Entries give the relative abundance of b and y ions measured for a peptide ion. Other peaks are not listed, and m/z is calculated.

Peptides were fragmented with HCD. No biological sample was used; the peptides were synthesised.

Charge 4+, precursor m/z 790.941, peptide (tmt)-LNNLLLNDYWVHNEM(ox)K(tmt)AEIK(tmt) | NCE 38
<pre>
[343.254,114] b1
[376.276,628] y1
[457.297,171] b2
[489.360,285] y2
[523.852,143] y5++
[525.297,257] y9+++
[571.340,942] b3
[597.370,114] y6++
[618.402,171] y3
[620.346,86] y11+++
[661.891,143] y7++
[684.424,885] b4
[689.440,171] y4
[718.913,457] y8++
[787.442,685] y9++
[797.508,999] b5
[836.976,285] y10++
[910.592,371] b6
[930.016,171] y11++
[1011.548,114] y12++
[1139.662,542] b8
[1302.725,285] b9
[1587.873,114] b11
</pre>

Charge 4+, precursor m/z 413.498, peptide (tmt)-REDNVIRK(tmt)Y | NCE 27
<pre>
[182.081,200] y1
[193.639,60] b1++
[258.161,30] b2++
[315.674,829] b3++
[348.224,70] y3++
[371.551,80] b7+++
[404.766,290] y4++
[422.230,230] b5++
[454.300,180] y5++
[478.772,60] b6++
[511.321,999] y6++
[539.339,180] y2
[568.835,100] y7++
[633.356,50] y8++
</pre>

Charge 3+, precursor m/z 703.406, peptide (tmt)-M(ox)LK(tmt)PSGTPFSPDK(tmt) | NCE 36
<pre>
[294.681,140] y3++
[338.197,40] y4++
[376.276,979] y1
[377.206,80] b1
[424.277,140] b3++
[460.258,80] y6++
[490.290,40] b2
[491.303,140] y2
[516.320,30] b5++
[544.831,70] b6++
[588.355,999] y3
[595.354,190] b7++
[631.335,30] y10++
[675.387,589] y4
[717.415,50] b9++
[760.931,60] b10++
[809.964,90] y11++
[822.456,190] y5
[847.548,50] b3
[866.506,120] y12++
[919.509,789] y6
[1020.556,60] y7
[1077.578,90] y8
[1088.654,20] b6
[1164.610,40] y9
[1189.702,40] b7
[1261.663,350] y10
</pre>

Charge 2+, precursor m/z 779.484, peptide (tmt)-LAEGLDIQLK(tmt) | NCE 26
<pre>
[343.254,909] b1
[376.276,749] y1
[414.291,270] b2
[489.360,290] y2
[543.334,579] b3
[600.355,140] b4
[617.418,310] y3
[713.440,300] b5
[730.502,789] y4
[828.466,999] b6
[845.529,270] y5
[941.551,270] b7
[958.613,90] y6
[1015.635,519] y7
[1069.609,260] b8
[1144.677,260] y8
[1182.693,300] b9
[1215.715,490] y9
</pre>

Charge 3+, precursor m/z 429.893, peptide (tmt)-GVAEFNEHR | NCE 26
<pre>
[156.593,60] y2++
[175.119,140] y1
[221.114,20] y3++
[278.135,90] y4++
[287.192,30] b1
[312.178,260] y2
[351.670,240] y5++
[386.260,330] b2
[416.191,20] y6++
[441.220,260] y3
[451.709,10] y7++
[457.297,619] b3
[555.263,519] y4
[557.280,30] b8++
[586.340,999] b4
[702.332,230] y5
[733.408,150] b5
[831.374,40] y6
[847.451,40] b6
[976.494,30] b7
</pre>

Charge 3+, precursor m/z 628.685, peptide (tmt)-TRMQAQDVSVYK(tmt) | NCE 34
<pre>
[244.163,20] b2++
[270.173,10] y2++
[309.683,20] b3++
[373.713,30] b4++
[376.276,210] y1
[409.231,30] b5++
[473.261,80] b6++
[487.319,10] b2
[530.774,999] b7++
[539.339,400] y2
[580.308,190] b8++
[618.359,20] b3
[623.824,280] b9++
[638.407,140] y3
[673.358,80] b10++
[725.440,290] y4
[754.890,40] b11++
[824.508,150] y5
[939.535,30] y6
[1060.541,50] b7
[1159.609,20] b8
[1246.641,20] b9
</pre>

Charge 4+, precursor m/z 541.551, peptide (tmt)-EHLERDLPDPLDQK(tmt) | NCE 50
<pre>
[248.639,80] b2++
[298.838,30] b5+++
[305.182,40] b3++
[337.180,230] b6+++
[359.213,330] b1
[369.703,100] b4++
[376.276,769] y1
[445.568,20] b9+++
[447.753,110] b5++
[496.272,450] b2
[504.334,390] y2
[505.267,999] b6++
[561.809,110] b7++
[609.356,120] b3
[610.335,100] b8++
[619.361,390] y3
[667.849,380] b9++
[732.445,60] y4
[738.398,120] b4
[894.500,20] b5
[1009.526,50] b6
</pre>

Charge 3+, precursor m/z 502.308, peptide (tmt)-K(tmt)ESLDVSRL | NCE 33
<pre>
[132.102,30] y1
[294.218,30] b1++
[358.739,182] b2++
[402.255,91] b3++
[458.797,61] b4++
[474.303,394] y4
[516.310,999] b5++
[565.845,151] b6++
[589.330,61] y5
[609.361,121] b7++
[789.446,61] y7
</pre>